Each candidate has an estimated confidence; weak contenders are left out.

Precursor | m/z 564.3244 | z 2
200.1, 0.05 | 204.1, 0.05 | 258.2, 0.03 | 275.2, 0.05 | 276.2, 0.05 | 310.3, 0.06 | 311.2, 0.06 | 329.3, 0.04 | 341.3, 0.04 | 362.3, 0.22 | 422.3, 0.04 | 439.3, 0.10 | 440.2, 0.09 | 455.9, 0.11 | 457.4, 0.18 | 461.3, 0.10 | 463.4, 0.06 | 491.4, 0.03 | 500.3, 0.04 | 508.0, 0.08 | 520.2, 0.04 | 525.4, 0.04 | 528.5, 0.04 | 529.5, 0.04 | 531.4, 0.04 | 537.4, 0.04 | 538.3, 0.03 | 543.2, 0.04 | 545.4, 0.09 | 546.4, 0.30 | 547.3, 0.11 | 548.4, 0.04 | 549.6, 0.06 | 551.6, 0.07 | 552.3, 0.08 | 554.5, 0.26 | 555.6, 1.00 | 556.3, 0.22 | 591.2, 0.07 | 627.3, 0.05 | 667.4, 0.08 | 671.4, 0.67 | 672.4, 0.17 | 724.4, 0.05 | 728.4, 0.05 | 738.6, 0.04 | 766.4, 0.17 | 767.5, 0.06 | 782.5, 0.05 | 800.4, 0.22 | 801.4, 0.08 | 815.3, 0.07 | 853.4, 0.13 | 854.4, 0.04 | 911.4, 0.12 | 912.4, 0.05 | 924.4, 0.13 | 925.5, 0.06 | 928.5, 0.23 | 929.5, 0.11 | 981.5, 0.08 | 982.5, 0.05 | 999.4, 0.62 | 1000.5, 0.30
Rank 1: KAQEPIVSAGK
Confidence: confident
Elemental formula: C49H86N14O16; Cleavages seen: 9 of 10
Fragment annotation:
| m/z | ion |
|---|---|
| 555.6 | p-H2O 2+ |
| 671.4 | y7 |
| 999.4 | y10 |
| 1000.5 | y10 iso1 |
| 928.5 | y9 |
| 362.3 | y4 |
| 800.4 | y8 |
| 457.4 | b4 |
| 766.4 | b7 |
| 672.4 | y7 iso1 |
| 924.4 | b9 |
| 853.4 | b8 |
| 911.4 | y9-NH3 |
| 929.5 | y9 iso1 |
| 455.9 | y9-H2O 2+ |
| 461.3 | y5 |
| 439.3 | b4-H2O |
| 981.5 | b10 |
| 801.4 | y8 iso1 |
| 667.4 | b6 |
| 767.5 | b7 iso1 |
| 311.2 | b3-NH3 |
| 925.5 | b9 iso1 |
| 310.3 | b3-H2O |
| 912.4 | y9-NH3 iso1 |
| 200.1 | b2 |
| 275.2 | y3 |
| 204.1 | y2 |
| 782.5 | y8-H2O |
| 854.4 | b8 iso1 |
| 500.3 | y10 2+ |
| 258.2 | y3-NH3 |

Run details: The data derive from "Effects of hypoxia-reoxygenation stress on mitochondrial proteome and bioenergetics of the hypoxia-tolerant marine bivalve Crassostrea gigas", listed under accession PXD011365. Source organism: Magallana gigas. The sample: material: gill mitochondria; extract: phosphoprotein-enriched mitochondrial proteins. The enzyme used for digestion was trypsin. Expect fragment mass errors of up to 0.5 m/z.